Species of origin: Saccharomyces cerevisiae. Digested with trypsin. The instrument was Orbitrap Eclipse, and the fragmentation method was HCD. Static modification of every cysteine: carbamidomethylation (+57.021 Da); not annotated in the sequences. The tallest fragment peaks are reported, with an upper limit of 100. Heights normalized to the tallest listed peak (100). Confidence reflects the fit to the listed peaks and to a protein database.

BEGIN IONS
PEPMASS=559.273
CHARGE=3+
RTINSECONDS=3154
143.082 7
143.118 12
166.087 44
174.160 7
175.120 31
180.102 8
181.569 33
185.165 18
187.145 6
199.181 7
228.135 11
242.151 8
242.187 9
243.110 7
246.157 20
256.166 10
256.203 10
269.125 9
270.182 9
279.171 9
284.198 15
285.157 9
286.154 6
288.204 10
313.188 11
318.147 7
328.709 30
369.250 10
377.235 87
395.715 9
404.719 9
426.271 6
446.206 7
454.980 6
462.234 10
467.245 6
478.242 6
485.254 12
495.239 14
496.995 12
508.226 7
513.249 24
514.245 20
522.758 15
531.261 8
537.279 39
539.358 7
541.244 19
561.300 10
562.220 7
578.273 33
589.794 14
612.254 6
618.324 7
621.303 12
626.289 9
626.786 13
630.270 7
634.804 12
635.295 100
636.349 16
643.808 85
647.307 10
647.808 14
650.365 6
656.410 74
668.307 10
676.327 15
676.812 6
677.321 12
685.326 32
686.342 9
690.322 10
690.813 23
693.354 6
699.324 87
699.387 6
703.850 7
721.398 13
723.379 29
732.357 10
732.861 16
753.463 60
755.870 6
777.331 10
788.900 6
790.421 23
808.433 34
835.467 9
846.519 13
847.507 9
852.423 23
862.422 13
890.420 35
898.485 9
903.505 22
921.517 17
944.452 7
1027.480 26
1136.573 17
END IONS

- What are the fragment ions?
  y1 +F at 166.087, y2 +L at 279.171, y10++ at 647.307, b2 +ER at 286.154, b5 +PCS at 630.270, b6 +F at 777.331, b7 +I at 890.420, b8 +H at 1027.480, b8++ at 514.245, b9++ +Q at 578.273, b10++ +N at 635.295, b11++ +Q at 699.324, b12++ +L at 755.870, b2-NH3 at 269.125, b5-H2O at 612.254, b10-H2O++ at 626.289, b10-NH3++ at 626.786, b11-H2O++ at 690.322, b11-NH3++ at 690.813, a7 at 862.422, int(SFIH) at 485.254, int(CSFI) at 508.226, y10++ M+1 at 647.808

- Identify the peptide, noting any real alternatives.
  ERPCSFIHQNQLF
P(correct): 99%

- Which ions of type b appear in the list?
  b2, b5, b6, b7, b8, b9, b10, b11 and b12.

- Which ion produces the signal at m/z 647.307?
  m/z 647.307 is labelled y10++, which refers to the last 10 residues (CSFIHQNQLF), charge 2+.

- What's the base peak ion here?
  The peak at m/z 635.295 comes from b10++, that is, the first 10 residues (ERPCSFIHQN), charge 2+.

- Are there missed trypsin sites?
  Missed cleavages: none.